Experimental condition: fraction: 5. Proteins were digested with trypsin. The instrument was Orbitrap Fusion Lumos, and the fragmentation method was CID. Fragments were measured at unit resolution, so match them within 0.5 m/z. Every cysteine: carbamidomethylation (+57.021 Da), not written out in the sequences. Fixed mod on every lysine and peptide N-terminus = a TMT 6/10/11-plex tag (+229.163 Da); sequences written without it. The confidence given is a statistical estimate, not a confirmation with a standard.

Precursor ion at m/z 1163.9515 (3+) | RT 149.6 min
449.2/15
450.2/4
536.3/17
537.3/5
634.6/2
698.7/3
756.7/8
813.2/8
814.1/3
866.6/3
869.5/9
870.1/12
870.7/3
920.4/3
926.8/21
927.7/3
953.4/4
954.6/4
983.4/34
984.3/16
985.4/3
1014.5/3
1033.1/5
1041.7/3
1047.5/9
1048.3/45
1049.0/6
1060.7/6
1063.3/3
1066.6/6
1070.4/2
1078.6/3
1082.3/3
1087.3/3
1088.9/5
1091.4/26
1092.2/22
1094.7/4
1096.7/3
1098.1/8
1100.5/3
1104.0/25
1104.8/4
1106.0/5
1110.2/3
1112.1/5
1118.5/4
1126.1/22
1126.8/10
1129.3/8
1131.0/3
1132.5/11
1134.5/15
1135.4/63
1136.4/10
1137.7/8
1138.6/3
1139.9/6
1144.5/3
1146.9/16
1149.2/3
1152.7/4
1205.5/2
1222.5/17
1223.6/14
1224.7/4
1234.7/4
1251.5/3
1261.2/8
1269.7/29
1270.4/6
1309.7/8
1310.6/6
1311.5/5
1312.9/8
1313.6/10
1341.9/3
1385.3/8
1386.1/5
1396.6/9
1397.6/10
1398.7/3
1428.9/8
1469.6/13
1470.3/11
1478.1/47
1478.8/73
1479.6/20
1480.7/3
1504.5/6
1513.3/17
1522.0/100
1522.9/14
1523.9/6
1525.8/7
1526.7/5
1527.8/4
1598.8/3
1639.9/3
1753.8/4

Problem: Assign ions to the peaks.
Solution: [(449.2, "y4"), (450.2, "y4 isotope"), (536.3, "y5"), (537.3, "y5 isotope"), (756.7, "b9^2+"), (866.6, "y9"), (869.5, "b11^2+"), (926.8, "b12^2+"), (953.4, "y10"), (983.4, "b13^2+"), (1041.7, "b5"), (1047.5, "b14^2+"), (1091.4, "b15^2+"), (1126.1, "b16-17^2+ or b16-18^2+"), (1134.5, "b16^2+"), (1137.7, "b6-17"), (1138.6, "b6-17 isotope"), (1222.5, "y13"), (1223.6, "y13 isotope"), (1269.7, "b19^2+"), (1309.7, "y14"), (1310.6, "y14 isotope"), (1312.9, "b20^2+"), (1396.6, "y15 or b8"), (1478.1, "b24^2+"), (1525.8, "y16"), (1526.7, "y16 isotope")]

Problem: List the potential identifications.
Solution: NNKEPIIEDILNLESSPTASGSSVSPGLY (0.99)

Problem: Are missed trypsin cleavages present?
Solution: Cleavage was missed after K3, for a total of 1.

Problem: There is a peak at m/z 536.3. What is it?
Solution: That peak, m/z 536.3, is y5: the last 5 residues (SPGLY), charge 1+.

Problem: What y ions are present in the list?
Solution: y4, y5, y9, y10, y13, y14 and y16.

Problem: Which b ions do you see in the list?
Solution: b5, b9, b11, b12, b13, b14, b15, b16, b19, b20 and b24.